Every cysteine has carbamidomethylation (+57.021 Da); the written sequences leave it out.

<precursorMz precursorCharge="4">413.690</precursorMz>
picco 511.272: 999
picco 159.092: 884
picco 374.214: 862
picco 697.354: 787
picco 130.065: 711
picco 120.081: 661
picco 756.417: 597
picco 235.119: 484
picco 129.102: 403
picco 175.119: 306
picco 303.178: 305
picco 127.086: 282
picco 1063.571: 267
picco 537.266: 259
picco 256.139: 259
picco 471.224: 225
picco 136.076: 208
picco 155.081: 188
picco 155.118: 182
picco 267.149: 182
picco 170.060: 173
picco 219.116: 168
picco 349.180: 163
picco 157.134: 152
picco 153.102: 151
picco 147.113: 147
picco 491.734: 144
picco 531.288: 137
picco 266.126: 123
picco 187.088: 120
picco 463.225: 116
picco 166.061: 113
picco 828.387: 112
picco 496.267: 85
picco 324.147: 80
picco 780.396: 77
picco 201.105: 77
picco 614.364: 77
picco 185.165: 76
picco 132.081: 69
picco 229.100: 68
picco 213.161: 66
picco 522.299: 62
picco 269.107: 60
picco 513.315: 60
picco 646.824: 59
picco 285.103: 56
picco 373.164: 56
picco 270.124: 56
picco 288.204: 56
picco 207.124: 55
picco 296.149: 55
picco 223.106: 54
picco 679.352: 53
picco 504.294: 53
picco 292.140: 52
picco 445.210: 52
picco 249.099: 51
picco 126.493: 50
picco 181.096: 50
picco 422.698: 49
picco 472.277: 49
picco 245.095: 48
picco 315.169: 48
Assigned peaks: 175.12: y1+ +R; 303.18: y3+ +AG; 374.21: y4+ +A; 511.27: y5+ +H; 256.14: y5++; 697.35: y6+ +W; 349.18: y6++; 828.39: y7+ +M; 463.23: y8++ +P; 491.73: y9++ +G; 155.08: b2-CH4SO+; 292.14: b3-CH4SO+; 159.09: imm W
Ranked matches: {"AM[Oxidation]HQWGPMWHAAGR": "70%", "AMHQWGPM[Oxidation]WHAAGR": "30%"}
Measured neutral mass: 1650.731 Da

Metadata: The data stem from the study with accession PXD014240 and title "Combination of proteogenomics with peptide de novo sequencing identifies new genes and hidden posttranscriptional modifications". Origin (species): Sordaria macrospora. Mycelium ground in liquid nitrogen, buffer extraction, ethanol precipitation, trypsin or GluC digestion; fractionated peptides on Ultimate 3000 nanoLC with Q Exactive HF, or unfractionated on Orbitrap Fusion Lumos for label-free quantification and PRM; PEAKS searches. Sample details: strain: R19027 (wild type); genotype: wild type; genome: PRJNA391581; material: mycelium; time: 7 days; medium: BMM liquid medium; method: trypsin digestion, pH 8. The proteins underwent trypsin digestion.